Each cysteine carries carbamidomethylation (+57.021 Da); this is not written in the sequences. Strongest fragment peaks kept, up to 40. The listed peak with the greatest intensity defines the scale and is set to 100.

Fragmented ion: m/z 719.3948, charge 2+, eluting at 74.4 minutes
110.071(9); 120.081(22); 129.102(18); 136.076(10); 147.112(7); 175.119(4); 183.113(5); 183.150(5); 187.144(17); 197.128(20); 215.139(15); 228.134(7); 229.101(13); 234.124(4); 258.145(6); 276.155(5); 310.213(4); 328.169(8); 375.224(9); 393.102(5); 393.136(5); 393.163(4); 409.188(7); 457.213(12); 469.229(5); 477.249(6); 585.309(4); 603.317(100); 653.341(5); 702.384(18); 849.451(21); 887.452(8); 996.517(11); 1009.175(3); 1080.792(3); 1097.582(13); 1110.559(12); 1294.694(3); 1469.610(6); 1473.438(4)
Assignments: 147.112: y1, 276.155: y2, 375.224: y3, 603.317: y5, 702.384: y6, 849.451: y7, 996.517: y8, 1110.559: y9, 215.139: b2, 129.102: y1-H2O, 258.145: y2-H2O, 585.309: y5-H2O, 197.128: b2-H2O, 310.213: b3-H2O, 187.144: a2, 228.134: int LN, 229.101: int PM, 328.169: int VPM, 409.188: int NFF, 457.213: int PMVE, 120.081: immonium F
Assignment: LTLNFFVPMVEK
Probability: 99%
Alternatives: none found
Modifications: none; Elemental formula: C69H108N14O17S; Calculated monoisotopic mass: 1436.7738 Da; Precursor mass error: +0.9 ppm; Share of listed intensity explained: 76%; Bond coverage: 9 of 11; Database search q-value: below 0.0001; Protein: Adenylate cyclase type 9 (A0A3Q0KJS6); Residues: 784-795; Neutral mass: 1436.775 Da

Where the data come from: The sample was obtained from Schistosoma mansoni. Sample details: material: esophageal fragment; time: adult, 45 days after mouse infection. Protease: trypsin.